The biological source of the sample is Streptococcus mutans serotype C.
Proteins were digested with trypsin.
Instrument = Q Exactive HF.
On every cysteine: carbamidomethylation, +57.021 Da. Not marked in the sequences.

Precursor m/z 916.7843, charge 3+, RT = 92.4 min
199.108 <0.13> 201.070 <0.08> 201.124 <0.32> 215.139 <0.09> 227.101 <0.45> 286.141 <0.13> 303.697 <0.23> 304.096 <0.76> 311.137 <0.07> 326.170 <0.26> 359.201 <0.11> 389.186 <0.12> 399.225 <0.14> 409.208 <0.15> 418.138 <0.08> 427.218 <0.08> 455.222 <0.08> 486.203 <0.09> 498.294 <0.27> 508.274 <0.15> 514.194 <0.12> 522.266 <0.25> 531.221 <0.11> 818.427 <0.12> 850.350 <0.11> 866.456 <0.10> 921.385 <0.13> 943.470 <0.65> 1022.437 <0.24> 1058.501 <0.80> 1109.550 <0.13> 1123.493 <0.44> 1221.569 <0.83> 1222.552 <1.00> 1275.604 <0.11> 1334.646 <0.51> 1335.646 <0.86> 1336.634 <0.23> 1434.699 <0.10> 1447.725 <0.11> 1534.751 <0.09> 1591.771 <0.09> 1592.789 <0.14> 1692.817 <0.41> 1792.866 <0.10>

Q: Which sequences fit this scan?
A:
* MGDLNPEVTVTGSIIYN[+0.9840]GHNIYSPR, secure, 98%

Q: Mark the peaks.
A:
- y3, 359.201
- y4, 522.266
- y8, 943.470
- y9, 1058.501
- y10, 1221.569
- y11, 1334.646
- y12, 1447.725
- y13, 1534.751
- y14, 1591.771
- y15, 1692.817
- y20^2+, 1109.550
- b3, 304.096
- b5, 531.221
- b5-NH3, 514.194
- internal PE-CO, 199.108
- internal VT, 201.124
- internal PE, 227.101
- internal GDL, 286.141
- internal PEV, 326.170
- internal PEVT, 427.218

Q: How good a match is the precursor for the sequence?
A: Theoretical m/z = 916.7814, thus error = +3.1 ppm.

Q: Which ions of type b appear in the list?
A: b3 and b5.

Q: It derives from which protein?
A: Phosphate ABC transporter ATP-binding protein (pstB, A0AAX1K3V0), residues 54 to 78.

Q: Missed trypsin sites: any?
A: There are none.